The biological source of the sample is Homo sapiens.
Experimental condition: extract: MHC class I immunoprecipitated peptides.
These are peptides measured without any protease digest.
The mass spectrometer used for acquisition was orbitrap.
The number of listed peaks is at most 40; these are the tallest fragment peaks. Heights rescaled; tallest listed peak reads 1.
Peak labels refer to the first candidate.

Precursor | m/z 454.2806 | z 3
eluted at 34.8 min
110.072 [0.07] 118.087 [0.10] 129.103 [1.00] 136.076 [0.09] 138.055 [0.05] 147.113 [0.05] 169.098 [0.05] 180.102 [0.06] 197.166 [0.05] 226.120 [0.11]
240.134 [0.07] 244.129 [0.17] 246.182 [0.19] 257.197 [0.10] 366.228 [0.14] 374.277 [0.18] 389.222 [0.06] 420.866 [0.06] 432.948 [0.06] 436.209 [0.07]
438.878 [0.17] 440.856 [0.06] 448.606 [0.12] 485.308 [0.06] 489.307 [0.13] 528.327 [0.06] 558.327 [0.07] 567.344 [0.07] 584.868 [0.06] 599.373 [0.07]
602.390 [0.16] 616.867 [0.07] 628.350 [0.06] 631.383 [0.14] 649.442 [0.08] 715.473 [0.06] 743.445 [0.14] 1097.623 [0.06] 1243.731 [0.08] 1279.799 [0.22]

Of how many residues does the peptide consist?
Residues: 11.

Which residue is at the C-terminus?
Valine [V].

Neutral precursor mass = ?
It comes to 1359.820 Da, via (m/z − 1.00728) × 3.

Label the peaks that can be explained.
y1 +V (118.087); y2 +K (246.182); y3 +K (374.277); y4 +D (489.307); y5 +L (602.390); y6 +I (715.473); y10^2+ (616.867); b3 +KLM[Oxidation] (389.222); b9^2+ (558.327); b10 +K (1243.731); y10-CH4SO^2+ (584.868); b5-H2O (628.350); p-CH4SO^3+ (432.948); p-NH3^3+ (448.606); internal LDKK (485.308)

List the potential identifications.
KLM[Oxidation]KEILDKKV
Confidence: 0.99

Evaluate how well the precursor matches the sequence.
Theoretical m/z = 454.2793, thus error = +2.9 ppm.